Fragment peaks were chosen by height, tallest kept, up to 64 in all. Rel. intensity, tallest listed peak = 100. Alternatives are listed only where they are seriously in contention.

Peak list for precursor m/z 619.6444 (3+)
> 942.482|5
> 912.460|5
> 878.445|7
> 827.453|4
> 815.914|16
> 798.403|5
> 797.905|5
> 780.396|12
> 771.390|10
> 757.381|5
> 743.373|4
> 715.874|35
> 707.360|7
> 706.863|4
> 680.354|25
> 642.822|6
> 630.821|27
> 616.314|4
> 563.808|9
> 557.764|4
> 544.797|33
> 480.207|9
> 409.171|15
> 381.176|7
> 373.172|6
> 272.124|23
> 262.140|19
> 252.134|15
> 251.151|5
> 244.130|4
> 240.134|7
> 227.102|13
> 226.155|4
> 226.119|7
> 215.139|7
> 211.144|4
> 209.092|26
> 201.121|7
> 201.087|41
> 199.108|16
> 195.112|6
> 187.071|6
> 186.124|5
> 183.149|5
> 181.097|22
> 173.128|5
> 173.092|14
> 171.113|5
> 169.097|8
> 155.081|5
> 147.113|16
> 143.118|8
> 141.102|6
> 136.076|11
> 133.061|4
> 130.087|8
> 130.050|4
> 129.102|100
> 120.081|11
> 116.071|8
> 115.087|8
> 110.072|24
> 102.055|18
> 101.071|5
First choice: EPAEAVGDWRKNIEDK (high)
Mods: none
Formula: C80H125N23O28
Theoretical neutral mass: 1855.9064 Da
Precursor mass error: +2.7 ppm
Intensity explained: 68%
Cleavages seen: 8 of 15
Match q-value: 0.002
Protein match: Troponin I (B9VJM2)
Residues: 146-161
Stretches of unproven order: E1-P2, G7-D8, W9-E14
Peak labels:
ion	m/z
a1	102.055
y1-H2O	129.102
y1-NH3	130.087
int PA-CO	141.102
int AV-CO	143.118
y1	147.113
int PA	169.097
int AV	171.113
int AE-CO	173.092
a2	199.108
int AE	201.087
b2-H2O	209.092
b2	227.102
y2-H2O	244.130
y2	262.140
int AEA	272.124
y3-H2O	373.172
b4-H2O	409.171
b5-H2O	480.207
y8²⁺	544.797
y10²⁺	630.821
y11²⁺	680.354
y12-H2O²⁺	706.863
y12-NH3²⁺	707.360
y12²⁺	715.874
y13-H2O²⁺	771.390
y13²⁺	780.396
b14²⁺	798.403
y14²⁺	815.914

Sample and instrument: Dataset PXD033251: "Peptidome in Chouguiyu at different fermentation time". The sample was taken from Siniperca chuatsi. Undigested sample; no protease applied. Setup: Q Exactive HF, HCD.